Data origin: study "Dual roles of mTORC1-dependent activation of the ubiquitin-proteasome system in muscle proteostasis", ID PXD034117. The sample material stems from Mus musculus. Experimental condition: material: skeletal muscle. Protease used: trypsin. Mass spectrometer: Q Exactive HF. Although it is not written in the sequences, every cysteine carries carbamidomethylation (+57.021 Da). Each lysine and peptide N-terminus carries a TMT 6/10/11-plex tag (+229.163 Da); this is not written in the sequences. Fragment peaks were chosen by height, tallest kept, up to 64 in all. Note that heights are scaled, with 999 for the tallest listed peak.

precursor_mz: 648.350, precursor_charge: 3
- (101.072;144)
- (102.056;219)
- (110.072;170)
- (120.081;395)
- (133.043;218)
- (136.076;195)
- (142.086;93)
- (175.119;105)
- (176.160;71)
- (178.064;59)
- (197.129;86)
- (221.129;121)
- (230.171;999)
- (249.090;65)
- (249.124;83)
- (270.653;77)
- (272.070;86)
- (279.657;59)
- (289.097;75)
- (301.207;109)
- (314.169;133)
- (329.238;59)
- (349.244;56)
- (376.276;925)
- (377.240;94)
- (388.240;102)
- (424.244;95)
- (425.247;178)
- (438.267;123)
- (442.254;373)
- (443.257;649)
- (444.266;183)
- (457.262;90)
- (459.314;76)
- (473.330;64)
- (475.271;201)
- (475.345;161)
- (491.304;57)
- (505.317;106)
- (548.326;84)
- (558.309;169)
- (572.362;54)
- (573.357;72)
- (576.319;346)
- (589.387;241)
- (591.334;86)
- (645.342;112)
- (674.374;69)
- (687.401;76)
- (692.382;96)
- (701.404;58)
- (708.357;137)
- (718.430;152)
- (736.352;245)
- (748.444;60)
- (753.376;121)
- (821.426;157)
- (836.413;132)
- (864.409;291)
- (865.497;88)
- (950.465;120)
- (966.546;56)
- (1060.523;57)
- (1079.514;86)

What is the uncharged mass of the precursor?
Mass (neutral) 1942.028 Da, computed as (m/z − 1.00728) × 3.

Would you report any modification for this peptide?
None to report.

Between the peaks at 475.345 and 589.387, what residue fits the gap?
The distance between the peaks is 114.042, which fits the residue mass of asparagine (N), 114.043.

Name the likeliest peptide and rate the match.
ASSTCQLTFENVK, 0.99

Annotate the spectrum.
101.07 is immonium Q, 102.06 is immonium E, 120.08 is immonium F, 133.04 is immonium C(cam), 230.17 is cleaved tag, 301.21 is b1, 376.28 is y1, 388.24 is b2, 424.24 is y5-H2O++, 457.26 is b3-H2O, 475.27 is b3, 475.35 is y2, 548.33 is a4, 558.31 is b4-H2O, 572.36 is y3-NH3, 576.32 is b4, 589.39 is y3, 701.40 is y4-NH3, 708.36 is a5, 718.43 is y4, 736.35 is b5, 836.41 is a6, 864.41 is b6, 865.50 is y5, 966.55 is y6, 1060.52 is b8-H2O